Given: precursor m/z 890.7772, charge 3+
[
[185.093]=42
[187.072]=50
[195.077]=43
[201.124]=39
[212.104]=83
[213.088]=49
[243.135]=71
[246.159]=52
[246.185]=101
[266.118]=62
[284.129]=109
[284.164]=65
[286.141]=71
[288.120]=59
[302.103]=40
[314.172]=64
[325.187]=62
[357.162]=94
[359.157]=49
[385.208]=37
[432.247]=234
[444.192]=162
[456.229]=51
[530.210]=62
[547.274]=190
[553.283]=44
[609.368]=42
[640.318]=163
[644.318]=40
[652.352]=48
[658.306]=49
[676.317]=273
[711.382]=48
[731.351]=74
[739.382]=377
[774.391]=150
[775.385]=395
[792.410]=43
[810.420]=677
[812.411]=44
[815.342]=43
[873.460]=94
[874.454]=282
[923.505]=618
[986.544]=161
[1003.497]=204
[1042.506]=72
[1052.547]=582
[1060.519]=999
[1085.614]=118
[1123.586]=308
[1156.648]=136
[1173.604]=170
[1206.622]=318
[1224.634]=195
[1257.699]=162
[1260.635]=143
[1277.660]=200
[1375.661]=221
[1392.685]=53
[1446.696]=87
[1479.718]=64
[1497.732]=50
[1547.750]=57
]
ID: SPVC[Carbamidomethyl]PVVALEATADSLGEVVEDGEVK
ID confidence: 0.98
Could also be: none
Monoisotopic mass: 2669.3106 Da; Explained intensity: 83%; Cleavages seen: 21 of 25; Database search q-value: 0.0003; Protein's organism: Streptomyces rimosus; Residues the ladder does not order: S1-P2, P5-V6, G23-E24, V25-K26
Explained peaks: y10 at 1060.519, b8 at 810.420, b9 at 923.505, b10 at 1052.547, y7 at 775.385, b7 at 739.382, b12-H2O at 1206.622, b11 at 1123.586, y8 at 874.454, y6 at 676.317, y4 at 432.247, y13 at 1375.661, y9 at 1003.497, b13-H2O at 1277.660, b12 at 1224.634, y5 at 547.274, y11 at 1173.604, b6 at 640.318, b4 at 444.192, y12 at 1260.635, y2 at 246.185, internal PVC[Carbamidomethyl] at 357.162, y14 at 1446.696, y10-H2O at 1042.506, internal GEV at 286.141, internal LE at 243.135, b3 at 284.164, internal ALE at 314.172, b15-H2O at 1479.718, internal TAD at 288.120, y15 at 1547.750, b14-H2O at 1392.685, internal VC[Carbamidomethyl]PV at 456.229, internal AD at 187.072, b15 at 1497.732, y6-H2O at 658.306, internal ATAD at 359.157, internal PVC[Carbamidomethyl]PVV at 652.352, internal PVC[Carbamidomethyl]PV at 553.283, b8-H2O at 792.410, b2 at 185.093, internal SL at 201.124, internal ALEA at 385.208

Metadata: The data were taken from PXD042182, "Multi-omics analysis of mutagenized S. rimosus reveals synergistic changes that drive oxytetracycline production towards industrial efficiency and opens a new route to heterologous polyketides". In terms of species, the sample is from Streptomyces rimosus subsp. rimosus. Protease for the digest: trypsin. Instrument used: Q Exactive HF. Processing: isotope clusters collapsed and converted to charge 1; other peaks left as measured.